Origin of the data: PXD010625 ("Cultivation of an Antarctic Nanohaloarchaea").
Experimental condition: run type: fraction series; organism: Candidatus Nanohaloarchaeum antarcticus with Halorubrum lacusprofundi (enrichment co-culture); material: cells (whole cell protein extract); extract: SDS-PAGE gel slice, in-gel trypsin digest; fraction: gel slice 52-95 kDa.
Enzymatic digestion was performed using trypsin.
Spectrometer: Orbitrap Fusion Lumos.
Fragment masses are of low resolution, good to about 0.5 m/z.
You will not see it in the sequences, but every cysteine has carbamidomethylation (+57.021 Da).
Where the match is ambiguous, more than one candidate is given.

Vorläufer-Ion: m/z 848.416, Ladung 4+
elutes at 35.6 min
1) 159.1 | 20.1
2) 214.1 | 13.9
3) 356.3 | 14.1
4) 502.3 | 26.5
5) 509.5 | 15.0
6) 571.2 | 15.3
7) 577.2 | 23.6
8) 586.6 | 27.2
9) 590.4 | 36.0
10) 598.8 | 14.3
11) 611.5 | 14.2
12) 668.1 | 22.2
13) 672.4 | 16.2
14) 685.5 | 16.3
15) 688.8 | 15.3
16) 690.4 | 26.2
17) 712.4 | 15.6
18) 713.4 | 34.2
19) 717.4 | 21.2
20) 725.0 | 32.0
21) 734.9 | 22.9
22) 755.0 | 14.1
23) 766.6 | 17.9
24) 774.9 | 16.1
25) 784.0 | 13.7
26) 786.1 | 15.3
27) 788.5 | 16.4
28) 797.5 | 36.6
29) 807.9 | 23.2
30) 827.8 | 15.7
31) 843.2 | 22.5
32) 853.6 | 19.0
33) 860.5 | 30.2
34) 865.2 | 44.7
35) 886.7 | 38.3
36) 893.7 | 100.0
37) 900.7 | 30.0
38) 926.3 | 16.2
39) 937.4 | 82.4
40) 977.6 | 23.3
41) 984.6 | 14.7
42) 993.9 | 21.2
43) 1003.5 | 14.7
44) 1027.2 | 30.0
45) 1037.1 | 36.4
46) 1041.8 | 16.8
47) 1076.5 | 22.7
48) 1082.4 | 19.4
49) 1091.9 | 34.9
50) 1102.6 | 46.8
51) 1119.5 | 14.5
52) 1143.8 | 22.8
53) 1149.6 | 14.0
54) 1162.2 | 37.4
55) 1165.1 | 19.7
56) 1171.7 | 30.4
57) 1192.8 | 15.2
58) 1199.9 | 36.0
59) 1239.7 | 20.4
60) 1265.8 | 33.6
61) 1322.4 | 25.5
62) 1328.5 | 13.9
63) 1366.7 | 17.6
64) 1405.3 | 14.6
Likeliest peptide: GLVGDAFDEGDLESLSGGTGIGHVRYPTAGSLDK [90%]
Chemical formula: C146H228N40O53 | Theoretical neutral mass: 3389.6375 Da | Explained intensity: 33% | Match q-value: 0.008 | Residues the ladder does not order: G1-D11, G20-G22, H23-Y26, P27-T28, A29-D33
Explained peaks: 590.4 y6, 788.5 y8 +PT, 672.4 y12²⁺, 786.1 y15²⁺ +GIG, 865.2 y17²⁺ +GT, 577.2 y17³⁺, 893.7 y18²⁺ +G, 937.4 y19²⁺ +S, 993.9 y20²⁺ +L, 1037.1 y21²⁺ +S, 734.9 y22³⁺ +E, 1076.5 b11, 860.5 b18²⁺, 1082.4 b33³⁺, 502.3 y5-NH3, 984.6 y20-H2O²⁺